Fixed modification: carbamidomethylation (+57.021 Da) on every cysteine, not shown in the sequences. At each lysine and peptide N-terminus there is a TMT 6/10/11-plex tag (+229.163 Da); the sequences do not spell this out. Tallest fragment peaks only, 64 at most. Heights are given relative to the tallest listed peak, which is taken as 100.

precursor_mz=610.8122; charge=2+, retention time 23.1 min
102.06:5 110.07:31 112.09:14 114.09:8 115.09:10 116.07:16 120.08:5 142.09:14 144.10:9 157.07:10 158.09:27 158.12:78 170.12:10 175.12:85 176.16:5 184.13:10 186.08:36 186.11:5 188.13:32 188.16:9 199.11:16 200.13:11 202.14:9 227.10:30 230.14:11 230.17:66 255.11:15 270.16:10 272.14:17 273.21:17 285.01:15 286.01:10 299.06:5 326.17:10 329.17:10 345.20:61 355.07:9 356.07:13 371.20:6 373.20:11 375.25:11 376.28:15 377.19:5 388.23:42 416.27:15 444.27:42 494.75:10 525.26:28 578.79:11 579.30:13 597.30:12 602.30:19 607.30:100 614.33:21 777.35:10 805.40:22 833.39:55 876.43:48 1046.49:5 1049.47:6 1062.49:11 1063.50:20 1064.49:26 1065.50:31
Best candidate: DVM(+31.99)PEVNR
Probability correct: 90%
Calculated monoisotopic mass: 1219.6070 Da; Precursor error: +2.3 ppm; Matched intensity: 54%; Cleavages seen: 5 of 7; Observed mass: 1219.610 Da
Annotation:
mz,ion
102.06,immonium E
112.09,immonium R-NH3
158.09,y1-NH3
175.12,y1
199.11,int PE-CO
227.10,int PE
230.17,intact tag
272.14,y2-NH3
326.17,int PEV
345.20,b1
371.20,y3-NH3
388.23,y3
416.27,a2
444.27,b2
579.30,a3
597.30,y5-NH3
602.30,parent-NH3^2
607.30,b3
614.33,y5
777.35,y6
805.40,a5
833.39,b5
876.43,y7

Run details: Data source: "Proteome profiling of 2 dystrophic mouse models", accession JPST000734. Species of origin: Mus musculus. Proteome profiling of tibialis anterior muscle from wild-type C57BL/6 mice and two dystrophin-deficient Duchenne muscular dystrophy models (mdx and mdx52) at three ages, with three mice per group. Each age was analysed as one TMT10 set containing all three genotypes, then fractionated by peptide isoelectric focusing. The sample: strain: C57BL/6 background; material: tibialis anterior muscle; health: mixed: healthy and Duchenne muscular dystrophy models; time: 80 weeks of age; multiplexed genotypes: wild type, mdx, mdx52 (3 mice each); fraction: IEF fraction 36. Enzyme: trypsin. These are HCD spectra acquired on Q Exactive.